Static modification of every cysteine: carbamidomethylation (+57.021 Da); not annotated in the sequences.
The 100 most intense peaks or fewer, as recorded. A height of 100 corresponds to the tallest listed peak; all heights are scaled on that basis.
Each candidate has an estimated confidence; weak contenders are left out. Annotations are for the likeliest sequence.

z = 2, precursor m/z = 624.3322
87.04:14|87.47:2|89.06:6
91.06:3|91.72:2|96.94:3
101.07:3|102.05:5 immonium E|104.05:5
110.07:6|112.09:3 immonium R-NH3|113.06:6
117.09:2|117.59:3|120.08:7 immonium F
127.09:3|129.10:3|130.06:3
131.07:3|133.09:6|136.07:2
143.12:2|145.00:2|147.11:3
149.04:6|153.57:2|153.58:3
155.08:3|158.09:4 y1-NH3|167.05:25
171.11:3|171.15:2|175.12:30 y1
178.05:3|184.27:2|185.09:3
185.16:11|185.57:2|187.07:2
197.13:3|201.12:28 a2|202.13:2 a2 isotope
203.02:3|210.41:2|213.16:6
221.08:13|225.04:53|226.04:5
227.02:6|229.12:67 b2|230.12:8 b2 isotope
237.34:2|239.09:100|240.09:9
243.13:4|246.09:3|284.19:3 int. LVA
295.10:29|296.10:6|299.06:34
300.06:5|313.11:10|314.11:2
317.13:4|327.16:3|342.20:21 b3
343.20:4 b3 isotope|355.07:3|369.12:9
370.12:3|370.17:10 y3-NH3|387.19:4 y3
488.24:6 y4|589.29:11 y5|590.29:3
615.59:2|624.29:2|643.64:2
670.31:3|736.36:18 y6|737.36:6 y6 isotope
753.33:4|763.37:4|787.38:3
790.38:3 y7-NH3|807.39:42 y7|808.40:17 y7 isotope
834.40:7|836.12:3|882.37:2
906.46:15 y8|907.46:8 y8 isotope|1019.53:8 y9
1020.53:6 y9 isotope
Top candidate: VELVAFTTPDR 99%
Mods: none; Formula: C56H90N14O18; Theoretical neutral mass: 1246.6558 Da; Bonds covered: 8 of 10; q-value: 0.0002

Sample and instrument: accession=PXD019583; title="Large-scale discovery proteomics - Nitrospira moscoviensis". The biological source of the sample is Nitrospira moscoviensis. Recorded for this sample: run type: fraction series; strain: M-1; genome: NZ_CP011801.1; material: cells; medium: NOB mineral salts medium with nitrite; setting: membrane bioreactor, steady state; extract: soluble protein fraction, high pH reversed-phase fractionated; fraction: high pH fraction 5. Peptides were generated by digestion with trypsin. The mass spectrometer was Q Exactive.